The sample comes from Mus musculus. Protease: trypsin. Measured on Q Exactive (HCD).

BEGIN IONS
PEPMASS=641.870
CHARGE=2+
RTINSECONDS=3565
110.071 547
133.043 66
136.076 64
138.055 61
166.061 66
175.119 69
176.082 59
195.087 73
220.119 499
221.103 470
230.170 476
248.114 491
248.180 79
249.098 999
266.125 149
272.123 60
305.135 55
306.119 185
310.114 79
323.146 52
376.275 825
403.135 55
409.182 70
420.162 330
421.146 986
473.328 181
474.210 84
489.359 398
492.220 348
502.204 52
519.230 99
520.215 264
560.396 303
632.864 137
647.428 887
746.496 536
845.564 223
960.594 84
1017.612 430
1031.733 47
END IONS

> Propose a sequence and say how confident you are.
QHGDVVSAIK(tmt)
Assignment confidence: high

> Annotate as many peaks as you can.
y1 = 376.275, y2 = 489.359, y3 = 560.396, y4 = 647.428, y5 = 746.496, y6 = 845.564, y7 = 960.594, y8 = 1017.612, b2 = 266.125, b3 = 323.146, b2-H2O = 248.114, b2-NH3 = 249.098, b3-H2O = 305.135, b3-NH3 = 306.119, b4-H2O = 420.162, b4-NH3 = 421.146, b5-H2O = 519.230, b5-NH3 = 520.215, parent-H2O^2+ = 632.864, internal-HG = 195.087, internal-GDV = 272.123, internal-HGD = 310.114, internal-HGDV = 409.182, imm(H) = 110.071, whole tag = 230.170

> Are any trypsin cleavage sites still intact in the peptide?
No, none.

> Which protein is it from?
Na(+)/H(+) exchange regulatory cofactor NHE-RF1 (Nherf1, P70441), residues 206 to 215.